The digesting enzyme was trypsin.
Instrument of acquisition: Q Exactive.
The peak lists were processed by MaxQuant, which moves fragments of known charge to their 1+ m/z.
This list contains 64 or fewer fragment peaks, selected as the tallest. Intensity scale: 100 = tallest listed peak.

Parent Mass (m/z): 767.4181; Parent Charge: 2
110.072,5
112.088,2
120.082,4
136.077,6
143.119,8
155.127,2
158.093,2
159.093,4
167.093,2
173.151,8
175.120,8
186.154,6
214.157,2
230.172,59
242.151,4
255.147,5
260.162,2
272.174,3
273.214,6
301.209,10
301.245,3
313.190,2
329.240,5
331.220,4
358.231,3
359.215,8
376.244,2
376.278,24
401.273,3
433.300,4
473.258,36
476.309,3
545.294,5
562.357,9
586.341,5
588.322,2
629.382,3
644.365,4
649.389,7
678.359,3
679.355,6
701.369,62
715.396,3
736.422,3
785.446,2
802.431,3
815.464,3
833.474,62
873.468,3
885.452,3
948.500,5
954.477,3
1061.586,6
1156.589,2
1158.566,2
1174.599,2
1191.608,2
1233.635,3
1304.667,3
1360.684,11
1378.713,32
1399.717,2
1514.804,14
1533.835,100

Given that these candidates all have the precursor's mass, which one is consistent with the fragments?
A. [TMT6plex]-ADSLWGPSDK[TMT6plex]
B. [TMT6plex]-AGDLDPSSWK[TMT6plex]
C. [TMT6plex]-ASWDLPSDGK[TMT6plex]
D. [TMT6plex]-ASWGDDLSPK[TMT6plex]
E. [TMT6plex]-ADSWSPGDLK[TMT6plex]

B, sequence [TMT6plex]-AGDLDPSSWK[TMT6plex]. b and y ions that find a matching peak: 5 for A, 15 for B, 6 for C, 4 for D and 4 for E.

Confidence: near certain
Ions assigned:
- 376.278: y1
- 562.357: y2
- 649.389: y3
- 736.422: y4
- 833.474: y5
- 948.500: y6
- 1061.586: y7
- 1233.635: y9
- 301.209: b1
- 358.231: b2
- 473.258: b3
- 586.341: b4
- 701.369: b5
- 885.452: b7
- 1158.566: b9
- 815.464: y5-H2O
- 954.477: b8-H2O
- 273.214: a1
- 1533.835: p
- 159.093: immonium W
- 230.172: tag ion